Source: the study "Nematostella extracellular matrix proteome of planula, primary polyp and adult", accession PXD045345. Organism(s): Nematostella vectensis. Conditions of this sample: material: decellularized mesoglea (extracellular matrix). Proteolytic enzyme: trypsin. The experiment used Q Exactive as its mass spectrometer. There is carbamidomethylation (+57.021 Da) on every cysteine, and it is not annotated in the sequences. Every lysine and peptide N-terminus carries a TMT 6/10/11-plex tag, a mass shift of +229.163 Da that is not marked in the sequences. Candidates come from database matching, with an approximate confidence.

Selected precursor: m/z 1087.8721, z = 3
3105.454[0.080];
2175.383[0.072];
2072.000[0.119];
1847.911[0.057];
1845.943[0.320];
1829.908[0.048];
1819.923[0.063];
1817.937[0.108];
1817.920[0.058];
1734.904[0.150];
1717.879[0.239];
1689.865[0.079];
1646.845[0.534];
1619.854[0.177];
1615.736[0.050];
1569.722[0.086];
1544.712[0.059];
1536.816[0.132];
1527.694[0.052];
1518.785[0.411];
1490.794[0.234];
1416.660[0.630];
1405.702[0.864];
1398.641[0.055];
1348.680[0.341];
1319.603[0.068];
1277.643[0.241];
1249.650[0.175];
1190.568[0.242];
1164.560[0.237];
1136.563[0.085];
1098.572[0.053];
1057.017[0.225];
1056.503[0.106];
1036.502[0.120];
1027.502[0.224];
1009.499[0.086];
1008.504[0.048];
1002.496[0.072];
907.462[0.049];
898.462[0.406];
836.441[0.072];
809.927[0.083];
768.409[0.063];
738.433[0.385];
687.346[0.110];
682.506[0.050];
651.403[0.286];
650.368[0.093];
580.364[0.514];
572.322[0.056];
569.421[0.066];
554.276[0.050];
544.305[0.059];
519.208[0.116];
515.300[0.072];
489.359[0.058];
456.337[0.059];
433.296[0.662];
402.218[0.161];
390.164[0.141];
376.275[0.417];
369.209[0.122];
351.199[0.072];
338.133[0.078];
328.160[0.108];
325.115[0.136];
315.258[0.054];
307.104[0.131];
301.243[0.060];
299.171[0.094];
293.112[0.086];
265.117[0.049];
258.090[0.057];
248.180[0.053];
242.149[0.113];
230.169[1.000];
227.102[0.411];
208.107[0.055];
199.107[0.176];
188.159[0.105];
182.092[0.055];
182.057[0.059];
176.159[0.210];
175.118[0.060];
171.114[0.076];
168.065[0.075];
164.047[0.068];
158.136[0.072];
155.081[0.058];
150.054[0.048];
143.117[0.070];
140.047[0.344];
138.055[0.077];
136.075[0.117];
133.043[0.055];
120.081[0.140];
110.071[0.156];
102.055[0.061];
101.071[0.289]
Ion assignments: 376.275 -> y1, 433.296 -> y2, 580.364 -> y3, 651.403 -> y4, 738.433 -> y5, 898.462 -> y6, 1027.502 -> y7, 1190.568 -> y8, 1319.603 -> y9, 1416.660 -> y10, 1544.712 -> y11, 402.218 -> b2, 907.462 -> b5, 1036.502 -> b6, 1164.560 -> b7, 1277.643 -> b8, 1348.680 -> b9, 1405.702 -> b10, 1518.785 -> b11, 1646.845 -> b12, 1717.879 -> b13, 1845.943 -> b14, 1009.499 -> y7-H2O, 1398.641 -> y10-H2O, 1527.694 -> y11-NH3, 1008.504 -> a6, 1136.563 -> a7, 1249.650 -> a8, 1490.794 -> a11, 1817.937 -> a14, 143.117 -> int. GI-CO, 171.114 -> int. GI, 199.107 -> int. PE-CO, 227.102 -> int. PE, 242.149 -> int. QL, 265.117 -> int. EY-CO, 293.112 -> int. EY, 299.171 -> int. GIQ, 328.160 -> int. QAQ, 390.164 -> int. PEY, 519.208 -> int. PEYE, 101.071 -> imm. Q, 102.055 -> imm. E, 120.081 -> imm. F, 133.043 -> imm. C(cam), 136.075 -> imm. Y, 230.169 -> tag ion
Proposed peptide: GDRYWEQLAGIQAQPEYECSAFGK
Confidence in the match: secure, 99%
Formula: C140[13C]8H219N35[15N]2O44S | Matched intensity: 71% | Source protein: Uncharacterized protein (NEMVEDRAFT_v1g203270, A7RWN6) | Location: 1300-1323 | Organism: Nematostella vectensis | Order not fixed by the main ion series: G1-D2, R3-W5